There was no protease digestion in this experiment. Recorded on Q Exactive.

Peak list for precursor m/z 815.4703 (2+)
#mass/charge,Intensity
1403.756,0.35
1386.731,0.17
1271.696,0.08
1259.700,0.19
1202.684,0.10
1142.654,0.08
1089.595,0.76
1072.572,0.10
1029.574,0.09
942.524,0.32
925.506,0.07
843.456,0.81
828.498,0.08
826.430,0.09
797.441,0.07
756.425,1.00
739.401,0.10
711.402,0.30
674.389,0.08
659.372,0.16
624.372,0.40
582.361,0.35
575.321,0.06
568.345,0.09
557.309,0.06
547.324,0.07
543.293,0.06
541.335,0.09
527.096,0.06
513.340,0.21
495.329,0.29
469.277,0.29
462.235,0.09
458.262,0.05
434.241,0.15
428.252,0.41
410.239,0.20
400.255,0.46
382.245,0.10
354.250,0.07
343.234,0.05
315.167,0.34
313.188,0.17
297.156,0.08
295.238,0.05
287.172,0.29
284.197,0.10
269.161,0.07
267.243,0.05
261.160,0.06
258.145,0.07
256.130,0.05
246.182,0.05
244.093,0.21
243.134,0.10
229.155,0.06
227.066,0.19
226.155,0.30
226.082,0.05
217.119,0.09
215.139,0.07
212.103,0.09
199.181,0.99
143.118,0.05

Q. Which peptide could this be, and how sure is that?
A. IIGSGIFVSPKGVLEN
Match probability: 0.90
Not ruled out: none

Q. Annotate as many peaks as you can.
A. 199.181 = a2 | 215.139 = int(LE-28) | 226.155 = int(PK) | 243.134 = int(LE) | 244.093 = y2-18 | 258.145 = int(IGS) | 261.160 = int(IF) | 284.197 = b3 | 313.188 = int(SPK) | 315.167 = int(IGSG) | 382.245 = int(PKGV) | 400.255 = a5 | 410.239 = b5-18 | 428.252 = b5 | 495.329 = int(PKGVL) | 513.340 = a6 | 541.335 = b6 | 624.372 = int(PKGVLE) | 659.372 = y6 | 739.401 = y7-17 | 756.425 = y7 | 826.430 = y8-17 | 843.456 = y8 | 925.506 = y9-17 | 942.524 = y9 | 1072.572 = y10-17 | 1089.595 = y10 | 1202.684 = y11 | 1259.700 = y12 | 1386.731 = y14-17 | 1403.756 = y14

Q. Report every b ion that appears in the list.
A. b3, b5 and b6.

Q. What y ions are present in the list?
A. y6, y7, y8, y9, y10, y11, y12 and y14.